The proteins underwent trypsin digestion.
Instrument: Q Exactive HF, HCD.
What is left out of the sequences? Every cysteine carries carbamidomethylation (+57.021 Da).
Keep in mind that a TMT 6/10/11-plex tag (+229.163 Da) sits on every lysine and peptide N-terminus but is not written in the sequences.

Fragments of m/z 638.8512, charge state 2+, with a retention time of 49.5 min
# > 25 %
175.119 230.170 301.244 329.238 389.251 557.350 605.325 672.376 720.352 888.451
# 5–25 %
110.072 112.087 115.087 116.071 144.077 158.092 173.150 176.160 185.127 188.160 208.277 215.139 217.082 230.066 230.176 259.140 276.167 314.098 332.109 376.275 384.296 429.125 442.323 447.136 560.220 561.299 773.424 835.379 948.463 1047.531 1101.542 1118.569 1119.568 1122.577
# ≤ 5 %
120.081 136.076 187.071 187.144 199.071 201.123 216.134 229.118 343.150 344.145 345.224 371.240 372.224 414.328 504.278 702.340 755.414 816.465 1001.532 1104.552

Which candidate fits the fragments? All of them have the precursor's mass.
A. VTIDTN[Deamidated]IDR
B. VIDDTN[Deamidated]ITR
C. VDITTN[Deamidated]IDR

The answer is B.

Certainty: high
Fragment matches:
175.119: y1+
276.167: y2+
389.251: y3+
504.278: y4+
605.325: y5+
720.352: y6+
835.379: y7+
948.463: y8+
329.238: b1+
442.323: b2+
557.350: b3+
672.376: b4+
773.424: b5+
888.451: b6+
1001.532: b7+
158.092: y1-NH3+
259.140: y2-NH3+
371.240: y3-H2O+
372.224: y3-NH3+
702.340: y6-H2O+
755.414: b5-H2O+
301.244: a1+
414.328: a2+
187.144: internal-IT-CO
199.071: internal-DT-H2O
201.123: internal-ID-CO
215.139: internal-IT
217.082: internal-DT
229.118: internal-ID
314.098: internal-DDT-H2O
332.109: internal-DDT
344.145: internal-IDD
447.136: internal-DDTN[Deamidated]
112.087: immonium R-NH3
230.170: whole tag